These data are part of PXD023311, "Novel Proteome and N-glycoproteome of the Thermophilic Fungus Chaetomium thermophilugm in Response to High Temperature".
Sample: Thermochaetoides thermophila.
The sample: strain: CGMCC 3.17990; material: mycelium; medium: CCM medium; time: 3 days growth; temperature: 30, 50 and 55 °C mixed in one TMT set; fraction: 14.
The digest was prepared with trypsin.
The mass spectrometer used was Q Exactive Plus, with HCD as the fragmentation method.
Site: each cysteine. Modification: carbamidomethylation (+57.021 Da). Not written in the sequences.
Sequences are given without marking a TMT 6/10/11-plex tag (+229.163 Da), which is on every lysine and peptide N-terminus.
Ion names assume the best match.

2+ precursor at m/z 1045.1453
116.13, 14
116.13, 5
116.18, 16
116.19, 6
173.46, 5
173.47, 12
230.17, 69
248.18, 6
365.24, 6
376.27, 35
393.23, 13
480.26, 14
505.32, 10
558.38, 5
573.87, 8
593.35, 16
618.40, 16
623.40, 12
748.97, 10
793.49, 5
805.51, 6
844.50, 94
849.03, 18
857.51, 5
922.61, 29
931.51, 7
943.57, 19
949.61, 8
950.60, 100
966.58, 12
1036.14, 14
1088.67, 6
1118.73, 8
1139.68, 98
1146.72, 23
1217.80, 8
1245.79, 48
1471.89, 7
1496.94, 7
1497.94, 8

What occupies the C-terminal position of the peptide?
Lysine, K.

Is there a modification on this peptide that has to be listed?
Nope.

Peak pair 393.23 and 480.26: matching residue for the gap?
Observed difference: 87.03. Matching residue: serine (S). Residue mass: 87.03.

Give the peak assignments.
y1 +K 376.27, y2 +E 505.32, y3 +L 618.40, y5 +PE 844.50, y6 +V 943.57, y8 +PV 1139.68, y9 +K 1496.94, y9²⁺ 748.97, y10²⁺ +L 805.51, y11²⁺ +S 849.03, b1 +Y 393.23, b2 +S 480.26, b3 +L 593.35, b4 +K 950.60, b6 +PV 1146.72, b6²⁺ 573.87, b7 +V 1245.79, b7²⁺ 623.40, b9 +PE 1471.89, b11²⁺ +LE 857.51, a1 365.24, a4 922.61, a6 1118.73, a7 1217.80, p-H2O²⁺ 1036.14, internal-SLK 558.38, tag ion 230.17, y9 iso1 1497.94

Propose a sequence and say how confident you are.
YSLKPVVPELEK
Probability: 99%

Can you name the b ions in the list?
b1, b2, b3, b4, b6, b7, b9 and b11.

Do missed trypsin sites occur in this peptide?
No site was missed.